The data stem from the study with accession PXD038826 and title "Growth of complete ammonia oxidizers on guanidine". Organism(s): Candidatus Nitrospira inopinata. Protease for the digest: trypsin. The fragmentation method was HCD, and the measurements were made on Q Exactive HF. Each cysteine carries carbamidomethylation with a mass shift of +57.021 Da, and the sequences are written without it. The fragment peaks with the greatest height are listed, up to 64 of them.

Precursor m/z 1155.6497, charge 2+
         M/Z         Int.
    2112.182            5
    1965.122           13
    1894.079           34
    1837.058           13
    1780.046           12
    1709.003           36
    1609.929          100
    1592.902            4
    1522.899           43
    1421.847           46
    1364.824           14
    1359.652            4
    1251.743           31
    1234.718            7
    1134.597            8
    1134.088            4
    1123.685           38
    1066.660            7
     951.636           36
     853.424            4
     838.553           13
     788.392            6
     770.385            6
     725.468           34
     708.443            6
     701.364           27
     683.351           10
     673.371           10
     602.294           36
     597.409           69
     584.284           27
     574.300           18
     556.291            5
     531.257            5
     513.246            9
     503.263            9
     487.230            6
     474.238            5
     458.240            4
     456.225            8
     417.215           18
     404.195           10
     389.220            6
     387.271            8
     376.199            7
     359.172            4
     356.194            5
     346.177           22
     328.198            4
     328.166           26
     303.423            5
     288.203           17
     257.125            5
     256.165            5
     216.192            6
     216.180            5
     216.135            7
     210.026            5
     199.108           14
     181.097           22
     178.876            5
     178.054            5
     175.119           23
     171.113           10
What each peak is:
- 171.113: a2
- 175.119: y1
- 181.097: b2-H2O
- 199.108: b2
- 257.125: internal AGGA
- 288.203: y2
- 328.166: b3-H2O
- 346.177: b3
- 356.194: internal GLQG
- 387.271: y3
- 389.220: a4
- 417.215: b4
- 456.225: b5-H2O
- 474.238: b5
- 503.263: a6
- 513.246: b6-H2O
- 531.257: b6
- 574.300: a7
- 584.284: b7-H2O
- 597.409: y5
- 602.294: b7
- 673.371: a8
- 683.351: b8-H2O
- 701.364: b8
- 708.443: y6-NH3
- 725.468: y6
- 770.385: b9-H2O
- 788.392: b9
- 838.553: y7
- 951.636: y8
- 1066.660: y9
- 1123.685: y10
- 1234.718: y11-NH3
- 1251.743: y11
- 1359.652: b15
- 1364.824: y12
- 1421.847: y13
- 1522.899: y14
- 1592.902: y15-NH3
- 1609.929: y15
- 1709.003: y16
- 1780.046: y17
- 1837.058: y18
- 1894.079: y19
- 1965.122: y20
- 2112.182: y21
Match: PTFAGGAVSTGLQGDLIQPLVIR (99%)
Formula: C104H172N28O31; Theoretical neutral mass: 2309.2743 Da; Cleavages seen: 20 of 22; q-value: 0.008; Protein: Plastocyanin-like domain-containing protein (NITINOP_0723, A0A0S4KVS0); Residues: 162-184; Species: Candidatus Nitrospira; Order taken from the database: P1-T2, P19-L20